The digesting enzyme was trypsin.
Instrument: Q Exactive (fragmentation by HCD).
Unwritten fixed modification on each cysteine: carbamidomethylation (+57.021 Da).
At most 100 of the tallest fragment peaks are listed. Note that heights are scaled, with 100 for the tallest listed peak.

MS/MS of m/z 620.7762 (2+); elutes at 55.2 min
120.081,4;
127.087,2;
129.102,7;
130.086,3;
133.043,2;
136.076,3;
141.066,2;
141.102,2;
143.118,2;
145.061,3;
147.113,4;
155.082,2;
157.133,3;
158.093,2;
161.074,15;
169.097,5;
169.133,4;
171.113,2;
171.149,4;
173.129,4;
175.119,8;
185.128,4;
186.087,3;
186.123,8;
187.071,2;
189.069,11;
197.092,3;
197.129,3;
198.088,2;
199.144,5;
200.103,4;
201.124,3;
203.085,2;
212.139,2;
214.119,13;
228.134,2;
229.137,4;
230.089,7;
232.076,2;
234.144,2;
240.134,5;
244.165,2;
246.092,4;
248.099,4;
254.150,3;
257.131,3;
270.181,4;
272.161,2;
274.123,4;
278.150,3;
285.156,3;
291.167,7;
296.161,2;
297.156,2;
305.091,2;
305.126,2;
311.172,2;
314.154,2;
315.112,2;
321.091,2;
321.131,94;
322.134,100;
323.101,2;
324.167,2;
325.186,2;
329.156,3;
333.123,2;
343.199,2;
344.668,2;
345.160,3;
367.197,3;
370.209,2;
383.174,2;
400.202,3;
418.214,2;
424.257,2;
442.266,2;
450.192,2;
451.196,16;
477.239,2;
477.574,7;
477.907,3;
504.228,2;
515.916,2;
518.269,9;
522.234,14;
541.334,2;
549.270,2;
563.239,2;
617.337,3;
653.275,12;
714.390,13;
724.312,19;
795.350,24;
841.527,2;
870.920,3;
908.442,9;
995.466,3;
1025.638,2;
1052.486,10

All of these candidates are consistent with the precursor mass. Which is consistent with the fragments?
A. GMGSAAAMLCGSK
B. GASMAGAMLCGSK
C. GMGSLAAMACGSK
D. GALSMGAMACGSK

Option C. Per candidate, the matched b and y ions number 10 for A, 4 for B, 14 for C and 7 for D.

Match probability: 99%
Fragment annotation: y1-H2O+ = 129.102; y1-NH3+ = 130.086; C(cam) immonium = 133.043; y1+ = 147.113; a2+ = 161.074; b2+ = 189.069; y2+ = 234.144; b3+ = 246.092; int(SLA-H2O) = 254.150; int(SLA) = 272.161; int(AAM) = 274.123; y3+ = 291.167; int(CGS) = 305.091; a4+ = 305.126; b4-H2O+ = 315.112; b4+ = 333.123; int(SLAA) = 343.199; int(AAMA) = 345.160; y4+ = 451.196; y5-H2O+ = 504.228; y5+ = 522.234; y6+ = 653.275; y7+ = 724.312; y8+ = 795.350; y9+ = 908.442; y10+ = 995.466; y11+ = 1052.486